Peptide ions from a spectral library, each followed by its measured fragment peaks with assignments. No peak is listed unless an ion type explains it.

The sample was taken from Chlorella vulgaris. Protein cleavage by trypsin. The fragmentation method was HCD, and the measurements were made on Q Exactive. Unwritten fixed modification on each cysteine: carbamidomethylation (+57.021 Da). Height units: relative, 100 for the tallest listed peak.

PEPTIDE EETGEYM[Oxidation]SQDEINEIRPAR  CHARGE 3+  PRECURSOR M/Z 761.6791
```text
{102.055, 23} = a1
{136.076, 26} = immonium Y
{159.076, 18} = int TG
{175.120, 21} = y1
{187.071, 20} = int GE
{231.098, 40} = a2
{241.082, 20} = b2-H2O
{259.092, 19} = b2
{288.119, 25} = int ETG
{306.701, 11} = y5(2+)
{342.130, 13} = b3-H2O
{343.209, 18} = y3
{399.151, 16} = b4-H2O
{484.785, 13} = y8(2+)
{528.193, 12} = b5-H2O
{549.308, 40} = y9(2+)
{606.823, 20} = y10(2+)
{670.847, 21} = y11(2+)
{705.357, 11} = y12-H2O(2+)
{705.858, 14} = y12-NH3(2+)
{714.366, 100} = y12(2+)
{755.885, 41} = y13-CH4SO(2+)
{787.884, 38} = y13(2+)
{788.382, 45} = y13(2+) iso1
{837.416, 62} = y14-CH4SO(2+)
{869.413, 45} = y14(2+)
{930.449, 21} = y16-CH4SO(2+)
{930.952, 29} = y16-CH4SO(2+) iso1
{962.442, 17} = y16(2+)
{962.944, 30} = y16(2+) iso1
{980.971, 20} = y17-CH4SO(2+)
{1012.972, 18} = y17(2+)
```
Match confidence: near certain, 99%

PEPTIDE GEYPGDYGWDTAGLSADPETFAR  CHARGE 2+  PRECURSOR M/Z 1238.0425
```text
{136.076, 23} = immonium Y
{155.081, 3} = int PG
{159.092, 3} = immonium W
{175.119, 8} = y1
{187.071, 4} = b2
{246.156, 4} = y2
{270.108, 28} = int PGD
{350.135, 5} = b3
{393.224, 5} = y3
{433.171, 12} = int YPGD
{490.193, 5} = int PGDYG
{494.271, 9} = y4
{601.226, 3} = b6-H2O
{619.235, 3} = b6
{703.346, 3} = y6-NH3
{720.367, 100} = y6
{782.299, 3} = b7
{835.394, 7} = y7
{839.320, 3} = b8
{906.432, 6} = y8
{993.461, 19} = y9
{1063.477, 16} = y20(2+)
{1106.546, 5} = y10
{1145.010, 3} = y21(2+)
{1163.568, 20} = y11
{1234.605, 10} = y12
{1335.651, 12} = y13
{1450.681, 13} = y14
{1636.766, 4} = y15
{1693.786, 9} = y16
{1856.848, 3} = y17
```
Match confidence: near certain, 99%

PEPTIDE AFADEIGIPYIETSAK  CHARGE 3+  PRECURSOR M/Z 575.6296
```text
{102.055, 11} = immonium E
{120.081, 100} = immonium F
{129.102, 18} = y1-H2O
{130.086, 10} = y1-NH3
{136.076, 24} = immonium Y
{147.113, 14} = y1
{187.071, 11} = int AD
{191.117, 30} = a2
{215.139, 11} = int EI-CO
{219.112, 16} = b2
{233.128, 48} = int PY-CO
{243.133, 8} = int EI
{245.077, 9} = int DE
{261.123, 33} = int PY
{305.181, 11} = y3
{316.113, 13} = int ADE
{334.139, 9} = int FAD
{406.232, 17} = y4
{454.739, 42} = y8(2+)
{535.274, 23} = y5
{648.356, 40} = y6
{704.325, 9} = b7
{811.416, 34} = y7
{908.471, 56} = y8
```
Match confidence: near certain, 99%